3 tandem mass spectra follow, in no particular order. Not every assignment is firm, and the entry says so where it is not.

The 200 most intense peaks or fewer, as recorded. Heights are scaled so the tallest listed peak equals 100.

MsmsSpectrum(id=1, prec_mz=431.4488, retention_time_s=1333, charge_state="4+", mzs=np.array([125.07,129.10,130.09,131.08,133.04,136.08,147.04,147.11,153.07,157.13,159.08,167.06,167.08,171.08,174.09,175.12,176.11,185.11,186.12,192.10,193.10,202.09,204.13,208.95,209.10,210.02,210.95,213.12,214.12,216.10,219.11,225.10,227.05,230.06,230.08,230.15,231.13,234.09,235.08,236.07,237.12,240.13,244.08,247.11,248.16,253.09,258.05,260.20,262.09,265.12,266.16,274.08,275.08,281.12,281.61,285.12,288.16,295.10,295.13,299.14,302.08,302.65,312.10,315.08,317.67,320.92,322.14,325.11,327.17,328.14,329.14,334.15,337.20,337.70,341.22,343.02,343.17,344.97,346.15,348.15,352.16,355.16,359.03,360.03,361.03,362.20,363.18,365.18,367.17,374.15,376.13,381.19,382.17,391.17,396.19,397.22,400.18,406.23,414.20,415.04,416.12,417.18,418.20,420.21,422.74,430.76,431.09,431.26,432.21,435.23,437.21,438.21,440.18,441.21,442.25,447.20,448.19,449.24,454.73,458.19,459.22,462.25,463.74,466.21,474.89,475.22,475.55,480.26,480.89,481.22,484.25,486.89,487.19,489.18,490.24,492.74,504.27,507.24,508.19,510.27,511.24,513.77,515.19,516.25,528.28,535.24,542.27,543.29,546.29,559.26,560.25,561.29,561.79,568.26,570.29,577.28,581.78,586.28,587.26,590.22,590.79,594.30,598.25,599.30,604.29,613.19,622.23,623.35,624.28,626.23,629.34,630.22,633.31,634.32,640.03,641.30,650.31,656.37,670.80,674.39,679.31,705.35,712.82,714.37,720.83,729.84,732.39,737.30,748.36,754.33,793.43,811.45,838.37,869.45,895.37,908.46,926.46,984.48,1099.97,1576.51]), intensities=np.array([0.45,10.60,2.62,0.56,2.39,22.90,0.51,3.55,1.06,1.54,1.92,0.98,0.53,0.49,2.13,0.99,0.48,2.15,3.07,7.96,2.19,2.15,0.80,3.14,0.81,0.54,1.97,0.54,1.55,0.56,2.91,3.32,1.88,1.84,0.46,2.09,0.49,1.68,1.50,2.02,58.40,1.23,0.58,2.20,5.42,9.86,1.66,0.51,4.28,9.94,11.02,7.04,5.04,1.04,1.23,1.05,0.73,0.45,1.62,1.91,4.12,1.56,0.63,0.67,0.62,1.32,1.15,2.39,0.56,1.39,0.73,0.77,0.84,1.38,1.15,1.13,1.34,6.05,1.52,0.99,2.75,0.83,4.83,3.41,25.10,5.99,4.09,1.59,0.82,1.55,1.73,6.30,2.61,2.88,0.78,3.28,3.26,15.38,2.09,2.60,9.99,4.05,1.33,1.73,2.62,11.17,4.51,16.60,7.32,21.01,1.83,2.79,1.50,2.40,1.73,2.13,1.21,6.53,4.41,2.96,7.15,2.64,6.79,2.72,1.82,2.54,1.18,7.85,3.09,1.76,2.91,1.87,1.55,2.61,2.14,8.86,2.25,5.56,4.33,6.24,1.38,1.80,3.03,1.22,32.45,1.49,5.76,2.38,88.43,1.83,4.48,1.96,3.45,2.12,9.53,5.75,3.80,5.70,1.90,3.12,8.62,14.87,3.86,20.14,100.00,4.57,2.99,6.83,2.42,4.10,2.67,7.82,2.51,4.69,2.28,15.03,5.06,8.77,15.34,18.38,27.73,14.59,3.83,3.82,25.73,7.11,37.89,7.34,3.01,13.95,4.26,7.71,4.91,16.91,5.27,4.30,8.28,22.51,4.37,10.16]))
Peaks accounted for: 546.29 = y5, 237.12 = a2, 732.39 = y6, 528.28 = y5-18, 679.31 = y11(2+), 720.83 = y12-18(2+), 136.08 = imm(Y), 984.48 = y8, 435.23 = y7(2+), 599.30 = y10(2+), 869.45 = y7, 670.80 = y11-17(2+), 129.10 = y1-18, 265.12 = b2, 253.09 = DH internal, 492.74 = y8(2+), 590.79 = y10-17(2+), 729.84 = y12(2+), 449.24 = y4, 362.20 = y3, 542.27 = y9(2+), 248.16 = y2, 275.08 = C[+57.0215]N internal, 508.19 = b4-18, 262.09 = TC[+57.0215] internal, 714.37 = y6-18, 147.11 = y1, 225.10 = DH-28 internal, 400.18 = PSNT internal, 186.12 = NV-28 internal, 622.23 = b5-18, 352.16 = VDH internal, 466.21 = NVDH internal, 130.09 = y1-17, 489.18 = C[+57.0215]NVD internal, 133.04 = imm(C(cam)), 247.11 = b2-18, 230.15 = y2-18, 299.14 = PSN internal, 486.89 = y12(3+), 376.13 = TC[+57.0215]N internal, 234.09 = TC[+57.0215]-28 internal, 214.12 = NV internal, 487.19 = b8-18(2+), 374.15 = C[+57.0215]NV internal, 281.12 = PSN-18 internal, 348.15 = b3-18, 329.14 = NVD internal, 244.08 = TC[+57.0215]-18 internal, 216.10 = NT internal
Likeliest peptide: TYTC[+57.0215]NVDHK[+58.0055]PSNTK (prob. 0.50); else none of these (prob. 0.50)

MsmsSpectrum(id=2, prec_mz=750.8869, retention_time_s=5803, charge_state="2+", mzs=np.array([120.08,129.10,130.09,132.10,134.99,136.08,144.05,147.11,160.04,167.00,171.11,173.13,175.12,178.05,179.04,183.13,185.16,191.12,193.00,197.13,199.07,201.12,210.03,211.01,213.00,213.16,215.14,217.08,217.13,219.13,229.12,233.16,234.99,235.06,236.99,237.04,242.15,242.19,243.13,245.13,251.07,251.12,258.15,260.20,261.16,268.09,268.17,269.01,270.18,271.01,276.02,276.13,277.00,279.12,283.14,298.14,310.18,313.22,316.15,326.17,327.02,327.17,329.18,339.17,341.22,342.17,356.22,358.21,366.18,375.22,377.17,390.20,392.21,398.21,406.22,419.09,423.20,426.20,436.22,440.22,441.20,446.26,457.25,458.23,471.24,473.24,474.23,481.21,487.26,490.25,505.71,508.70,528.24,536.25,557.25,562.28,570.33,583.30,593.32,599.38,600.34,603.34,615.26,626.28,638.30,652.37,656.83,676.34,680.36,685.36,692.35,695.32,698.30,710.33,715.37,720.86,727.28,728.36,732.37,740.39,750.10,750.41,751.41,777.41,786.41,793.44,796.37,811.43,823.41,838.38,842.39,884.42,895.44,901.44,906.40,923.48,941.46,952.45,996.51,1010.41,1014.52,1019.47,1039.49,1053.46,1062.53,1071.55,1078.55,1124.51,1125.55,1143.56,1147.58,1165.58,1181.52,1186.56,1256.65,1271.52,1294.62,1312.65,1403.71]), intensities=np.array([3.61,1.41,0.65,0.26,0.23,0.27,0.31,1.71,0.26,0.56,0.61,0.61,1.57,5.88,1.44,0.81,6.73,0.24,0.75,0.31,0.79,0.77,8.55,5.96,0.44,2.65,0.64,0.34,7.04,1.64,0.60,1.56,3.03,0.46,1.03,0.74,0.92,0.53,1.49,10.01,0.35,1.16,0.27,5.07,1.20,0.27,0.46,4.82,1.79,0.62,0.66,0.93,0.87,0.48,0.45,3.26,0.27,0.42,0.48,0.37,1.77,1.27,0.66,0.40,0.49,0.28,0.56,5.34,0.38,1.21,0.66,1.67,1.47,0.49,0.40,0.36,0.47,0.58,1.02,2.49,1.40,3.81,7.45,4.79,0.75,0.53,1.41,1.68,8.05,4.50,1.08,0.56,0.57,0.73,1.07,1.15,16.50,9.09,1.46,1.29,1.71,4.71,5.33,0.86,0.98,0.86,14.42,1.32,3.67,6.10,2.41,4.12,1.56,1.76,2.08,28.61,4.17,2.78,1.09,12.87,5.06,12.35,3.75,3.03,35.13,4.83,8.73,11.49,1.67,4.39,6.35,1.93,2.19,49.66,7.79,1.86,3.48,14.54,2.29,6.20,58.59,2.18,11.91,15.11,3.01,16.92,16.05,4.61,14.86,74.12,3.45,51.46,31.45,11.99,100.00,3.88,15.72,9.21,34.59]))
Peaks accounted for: 1256.65 = y11, 1143.56 = y10, 1014.52 = y9, 901.44 = y8, 786.41 = y7, 1403.71 = y12, 570.33 = y5, 1125.55 = y10-18, 245.13 = b2, 487.26 = b4, 457.25 = y4, 217.13 = a2, 685.36 = y6, 358.21 = b3, 120.08 = imm(F), 440.22 = y4-17, 996.51 = y9-18, 715.37 = b6, 600.34 = b5, 390.20 = FLE internal, 175.12 = y1, 233.16 = FL-28 internal, 243.13 = LE internal, 261.16 = FL internal, 199.07 = DT-18 internal, 201.12 = LD-28 internal, 215.14 = LE-28 internal, 229.12 = LD internal, 356.22 = LEL internal, 283.14 = PAN internal, 326.17 = N[+0.9840]LP internal, 217.08 = DT internal
Likeliest peptide: PFLELDTN[+0.9840]LPANR (prob. 0.98)

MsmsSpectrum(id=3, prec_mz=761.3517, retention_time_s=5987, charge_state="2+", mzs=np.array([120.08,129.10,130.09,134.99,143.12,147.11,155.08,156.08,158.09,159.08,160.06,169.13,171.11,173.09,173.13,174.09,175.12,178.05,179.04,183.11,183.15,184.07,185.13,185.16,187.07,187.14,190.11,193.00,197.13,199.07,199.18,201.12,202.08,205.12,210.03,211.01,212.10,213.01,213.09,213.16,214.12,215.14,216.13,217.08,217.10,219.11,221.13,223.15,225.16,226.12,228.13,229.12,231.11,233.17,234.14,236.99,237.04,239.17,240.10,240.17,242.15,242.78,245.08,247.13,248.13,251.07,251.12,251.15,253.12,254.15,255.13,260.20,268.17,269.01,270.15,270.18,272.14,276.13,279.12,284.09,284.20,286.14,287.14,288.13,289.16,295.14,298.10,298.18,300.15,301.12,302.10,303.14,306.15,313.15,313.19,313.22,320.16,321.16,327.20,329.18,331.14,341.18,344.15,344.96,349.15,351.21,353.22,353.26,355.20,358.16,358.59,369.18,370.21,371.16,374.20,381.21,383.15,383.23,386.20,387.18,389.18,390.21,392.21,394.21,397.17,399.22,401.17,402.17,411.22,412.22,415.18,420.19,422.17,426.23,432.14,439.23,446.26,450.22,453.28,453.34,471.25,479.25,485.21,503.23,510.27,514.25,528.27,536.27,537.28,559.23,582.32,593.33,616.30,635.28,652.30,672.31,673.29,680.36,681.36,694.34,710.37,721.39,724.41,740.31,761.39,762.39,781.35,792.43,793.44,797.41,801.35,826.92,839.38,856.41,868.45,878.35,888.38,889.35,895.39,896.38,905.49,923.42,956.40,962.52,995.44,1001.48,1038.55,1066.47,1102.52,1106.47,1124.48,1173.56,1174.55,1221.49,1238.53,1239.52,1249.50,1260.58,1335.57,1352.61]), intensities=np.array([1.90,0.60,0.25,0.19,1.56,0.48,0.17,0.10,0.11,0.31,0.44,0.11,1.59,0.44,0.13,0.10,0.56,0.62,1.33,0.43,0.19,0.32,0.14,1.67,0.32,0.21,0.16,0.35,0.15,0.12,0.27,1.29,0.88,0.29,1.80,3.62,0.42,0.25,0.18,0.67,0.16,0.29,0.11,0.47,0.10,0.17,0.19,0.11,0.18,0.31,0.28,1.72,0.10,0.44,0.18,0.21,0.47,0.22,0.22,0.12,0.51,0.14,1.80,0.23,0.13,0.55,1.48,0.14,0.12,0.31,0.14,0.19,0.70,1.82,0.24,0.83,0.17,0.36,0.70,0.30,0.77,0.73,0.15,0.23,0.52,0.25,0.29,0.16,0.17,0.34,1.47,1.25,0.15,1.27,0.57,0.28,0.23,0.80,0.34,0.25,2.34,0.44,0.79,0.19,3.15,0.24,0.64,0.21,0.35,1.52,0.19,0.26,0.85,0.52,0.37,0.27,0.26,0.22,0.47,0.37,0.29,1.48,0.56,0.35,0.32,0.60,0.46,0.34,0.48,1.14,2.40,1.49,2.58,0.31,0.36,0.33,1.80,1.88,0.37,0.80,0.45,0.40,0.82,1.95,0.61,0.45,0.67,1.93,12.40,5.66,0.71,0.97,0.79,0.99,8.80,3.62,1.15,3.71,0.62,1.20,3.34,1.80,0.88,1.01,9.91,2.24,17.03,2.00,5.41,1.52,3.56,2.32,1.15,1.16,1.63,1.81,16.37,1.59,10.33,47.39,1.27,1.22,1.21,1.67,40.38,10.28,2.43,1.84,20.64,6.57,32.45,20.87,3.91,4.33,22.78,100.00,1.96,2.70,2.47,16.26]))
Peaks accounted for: 1173.56 = y10, 1102.52 = y9, 888.38 = y7, 1001.48 = y8, 652.30 = y11-17(2+), 559.23 = y4, 672.31 = y5, 801.35 = y6, 349.15 = b3, 1260.58 = b11, 422.17 = y3, 331.14 = b3-18, 503.23 = b5-18, 120.08 = imm(F), 420.19 = b4, 202.08 = b2, 321.16 = a3, 129.10 = y1-18, 147.11 = y1, 184.07 = b2-18, 130.09 = y1-17, 320.16 = TFA internal, 174.09 = a2
Likeliest peptide: [+43.0058]-GTFATLSELHC[+57.0215]DK (prob. 0.70); else none of these (prob. 0.30)

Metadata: The sample analysed here came from Homo sapiens. Pilot study testing whether label-free phosphoproteome and total proteome profiling of small pre-treatment synovial biopsies from treatment-naive early rheumatoid arthritis patients can distinguish histological pathotypes and active kinase signalling. Eight biopsies were analysed, four of lymphoid and four of myeloid pathotype, and phosphosites were also correlated with clinical scores. Conditions of this sample: material: synovial tissue biopsy; clinical group: rheumatoid arthritis, myeloid pathotype; treatment: none (treatment-naive); extract: total proteome. Digested with trypsin. Measurements were performed with Q Exactive as the instrument.